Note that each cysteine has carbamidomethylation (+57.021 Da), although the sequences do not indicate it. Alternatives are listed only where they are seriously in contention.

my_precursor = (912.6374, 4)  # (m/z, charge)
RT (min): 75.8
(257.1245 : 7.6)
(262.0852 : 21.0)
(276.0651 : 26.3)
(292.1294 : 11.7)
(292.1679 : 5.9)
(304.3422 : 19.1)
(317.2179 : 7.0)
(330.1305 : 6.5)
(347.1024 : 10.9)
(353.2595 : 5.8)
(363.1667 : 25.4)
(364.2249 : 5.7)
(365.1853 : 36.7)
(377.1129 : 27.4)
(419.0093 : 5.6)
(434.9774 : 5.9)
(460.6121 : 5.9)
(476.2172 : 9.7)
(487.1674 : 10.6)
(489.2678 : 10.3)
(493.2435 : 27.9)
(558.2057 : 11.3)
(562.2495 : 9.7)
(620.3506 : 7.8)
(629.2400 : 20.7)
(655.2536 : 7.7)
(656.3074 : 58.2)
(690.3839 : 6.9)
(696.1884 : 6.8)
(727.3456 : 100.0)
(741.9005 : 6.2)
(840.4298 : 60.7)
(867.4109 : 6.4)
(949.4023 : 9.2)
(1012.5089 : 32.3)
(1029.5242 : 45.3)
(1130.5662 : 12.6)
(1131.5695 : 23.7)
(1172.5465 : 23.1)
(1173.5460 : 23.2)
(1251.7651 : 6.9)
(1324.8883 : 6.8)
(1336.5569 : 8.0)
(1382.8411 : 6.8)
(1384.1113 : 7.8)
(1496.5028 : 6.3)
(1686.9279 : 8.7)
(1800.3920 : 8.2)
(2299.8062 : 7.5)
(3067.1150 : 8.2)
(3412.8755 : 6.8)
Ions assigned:
m/z 262.0852: internal TC
m/z 276.0651: internal CD
m/z 292.1294: internal YQ
m/z 347.1024: internal CDA
m/z 363.1667: internal AYQ
m/z 365.1853: y3
m/z 377.1129: internal TCD
m/z 476.2172: y4-NH3
m/z 493.2435: y4
m/z 562.2495: internal PTSFE
m/z 656.3074: y5
m/z 727.3456: y6
m/z 840.4298: y7
m/z 949.4023: b16 2+
m/z 1012.5089: y9
m/z 1172.5465: y10
m/z 1173.5460: y10 13C
m/z 1336.5569: b11
Rank 1: MNEEEQHSIHTPTSFEMTCDACTAIAYQMSK, fairly high, 90%
Modifications: only the fixed ones
Formula: C150H231N41O55S5
Monoisotopic mass: 3646.5143 Da
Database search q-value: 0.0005

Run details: Digestion protease: trypsin. Recorded on Q Exactive.